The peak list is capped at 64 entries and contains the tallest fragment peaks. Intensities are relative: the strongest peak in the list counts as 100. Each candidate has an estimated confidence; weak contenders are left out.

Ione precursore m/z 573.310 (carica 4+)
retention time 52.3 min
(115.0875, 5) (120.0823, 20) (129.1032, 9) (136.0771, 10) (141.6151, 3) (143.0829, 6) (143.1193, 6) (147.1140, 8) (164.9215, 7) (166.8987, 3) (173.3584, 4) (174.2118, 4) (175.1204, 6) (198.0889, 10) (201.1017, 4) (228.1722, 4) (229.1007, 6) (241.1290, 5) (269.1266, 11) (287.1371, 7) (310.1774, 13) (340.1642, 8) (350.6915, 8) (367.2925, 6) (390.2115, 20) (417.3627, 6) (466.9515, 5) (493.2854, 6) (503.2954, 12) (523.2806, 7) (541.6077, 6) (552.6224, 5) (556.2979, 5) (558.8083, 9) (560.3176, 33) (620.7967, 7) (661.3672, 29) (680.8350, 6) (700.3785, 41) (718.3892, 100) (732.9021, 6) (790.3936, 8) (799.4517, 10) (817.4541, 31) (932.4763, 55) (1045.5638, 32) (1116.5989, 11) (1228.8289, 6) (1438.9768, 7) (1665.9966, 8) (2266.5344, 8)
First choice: AAMPRIYELAAGGTAVGTGLNTR, 0.99
Monoisotopic mass: 2289.1899 Da
Explained intensity: 67%
Residues the ladder does not order: M3-E8, A11-A15, N21-T22
Interpreted peaks:
(115.0875, 5)(a2+) (120.0823, 20)(?) (129.1032, 9)(?) (136.0771, 10)(immonium Y) (141.6151, 3)(?) (143.0829, 6)(b2+) (143.1193, 6)(?) (147.1140, 8)(?) (164.9215, 7)(?) (166.8987, 3)(?) (173.3584, 4)(?) (174.2118, 4)(?) (175.1204, 6)(y1+) (198.0889, 10)(?) (201.1017, 4)(?) (228.1722, 4)(?) (229.1007, 6)(internal MP) (241.1290, 5)(?) (269.1266, 11)(?) (287.1371, 7)(internal AGGT) (310.1774, 13)(?) (340.1642, 8)(?) (350.6915, 8)(y7-H2O++) (367.2925, 6)(?) (390.2115, 20)(y3+) (417.3627, 6)(?) (466.9515, 5)(?) (493.2854, 6)(?) (503.2954, 12)(y4+) (523.2806, 7)(b9++) (541.6077, 6)(?) (552.6224, 5)(?) (556.2979, 5)(?) (558.8083, 9)(b10++) (560.3176, 33)(y5+) (620.7967, 7)(?) (661.3672, 29)(y6+) (680.8350, 6)(?) (700.3785, 41)(y7-H2O+) (718.3892, 100)(y7+) (732.9021, 6)(?) (790.3936, 8)(?) (799.4517, 10)(y8-H2O+) (817.4541, 31)(y8+) (932.4763, 55)(b8+) (1045.5638, 32)(b9+) (1116.5989, 11)(b10+) (1228.8289, 6)(?) (1438.9768, 7)(?) (1665.9966, 8)(?) (2266.5344, 8)(?)

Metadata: Origin (species): Homo sapiens. Protease used: trypsin. Fragmentation method: HCD.